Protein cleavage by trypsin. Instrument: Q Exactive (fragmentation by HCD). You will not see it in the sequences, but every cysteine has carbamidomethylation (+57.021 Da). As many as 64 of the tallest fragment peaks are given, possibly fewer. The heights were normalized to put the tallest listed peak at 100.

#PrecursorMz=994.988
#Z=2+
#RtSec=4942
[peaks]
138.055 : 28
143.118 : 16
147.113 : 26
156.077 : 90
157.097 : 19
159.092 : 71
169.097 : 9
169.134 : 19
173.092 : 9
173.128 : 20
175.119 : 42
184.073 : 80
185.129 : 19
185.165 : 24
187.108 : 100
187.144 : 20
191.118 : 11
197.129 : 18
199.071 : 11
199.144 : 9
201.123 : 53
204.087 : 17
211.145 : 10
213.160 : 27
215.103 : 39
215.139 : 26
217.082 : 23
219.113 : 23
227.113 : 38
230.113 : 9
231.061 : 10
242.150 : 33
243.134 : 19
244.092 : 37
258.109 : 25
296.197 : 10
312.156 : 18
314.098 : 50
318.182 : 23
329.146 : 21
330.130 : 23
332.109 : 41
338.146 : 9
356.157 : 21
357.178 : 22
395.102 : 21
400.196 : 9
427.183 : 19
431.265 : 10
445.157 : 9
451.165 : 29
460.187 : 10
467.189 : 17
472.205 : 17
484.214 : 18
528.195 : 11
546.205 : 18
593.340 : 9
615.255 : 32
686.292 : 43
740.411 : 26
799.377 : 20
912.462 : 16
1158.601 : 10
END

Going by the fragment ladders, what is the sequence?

With m/z 994.988 and charge 2+, the precursor has a neutral mass of 1987.961 Da.

With water plus a proton (19.018) as the starting point, the y ladder from the C-terminus reads:
y1 156.077: +137.059 = H
y2 227.113: +71.036 = A
y3 356.157: +129.044 = E
y4 484.214: +128.057 = Q
y5 615.255: +131.041 = M
y6 686.292: +71.037 = A
y7 799.377: +113.085 = L/I
y8 912.462: +113.085 = L/I
y10 1158.601: +246.139 = a gap that may be F + V (this step gives no order)
Whole peptide (MH+) minus the last y ion: 830.37 = a stretch that the mass alone does not identify

Series: b; read from: N-terminus; start: a proton (1.007):
b2 215.103: +214.096 = a gap that may be D + V (this step gives no order)
b3 330.130: +115.027 = D
b4 445.157: +115.027 = D
b5 546.205: +101.048 = T

b 546.205 plus y 1158.601 differs from the neutral mass plus two protons by 285.17 = a stretch that the mass alone does not identify

What the steps support is (214.096 Da)DDT(285.17 Da)(246.139 Da)LLAMQEAH; they leave the rest open. L is written for L/I.

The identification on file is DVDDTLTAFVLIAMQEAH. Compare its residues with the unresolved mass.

- DV: calculated 214.095, observed 214.096
- LTA: calculated 285.169, observed 285.17
- FV: calculated 246.137, observed 246.139
Calculated mass 1987.956 Da; observed 1987.961 Da.

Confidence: 0.99
Fragment matches: 156.077 (y1) | 187.108 (a2) | 215.103 (b2) | 227.113 (y2) | 314.098 (internal-DDT-H2O) | 318.182 (internal-AFV) | 329.146 (internal-QEA) | 330.130 (b3) | 332.109 (internal-DDT) | 338.146 (y3-H2O) | 356.157 (y3) | 431.265 (internal-AFVL) | 445.157 (b4) | 460.187 (internal-AMQE) | 467.189 (y4-NH3) | 484.214 (y4) | 528.195 (b5-H2O) | 546.205 (b5) | 615.255 (y5) | 686.292 (y6) | 799.377 (y7) | 912.462 (y8) | 1158.601 (y10)